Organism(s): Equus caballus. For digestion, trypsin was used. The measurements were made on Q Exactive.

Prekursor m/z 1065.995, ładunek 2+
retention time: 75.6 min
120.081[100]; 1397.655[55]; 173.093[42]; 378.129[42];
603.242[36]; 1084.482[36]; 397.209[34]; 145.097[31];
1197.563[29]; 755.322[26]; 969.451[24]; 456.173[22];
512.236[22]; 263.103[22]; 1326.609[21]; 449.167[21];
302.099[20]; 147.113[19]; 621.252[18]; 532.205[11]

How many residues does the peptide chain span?
The peptide has 19 residues.

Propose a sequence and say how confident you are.
  TAFDDAIAELDTLNEDSYK 0.99

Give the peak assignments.
120.081 immonium F, 145.097 a2, 147.113 y1, 173.093 b2, 263.103 internal FD, 302.099 internal DDA, 378.129 internal FDD, 397.209 y3, 449.167 internal AFDD, 512.236 y4, 532.205 b5-H2O, 603.242 b6-H2O, 621.252 b6, 755.322 y6, 969.451 y8, 1084.482 y9, 1197.563 y10, 1326.609 y11, 1397.655 y12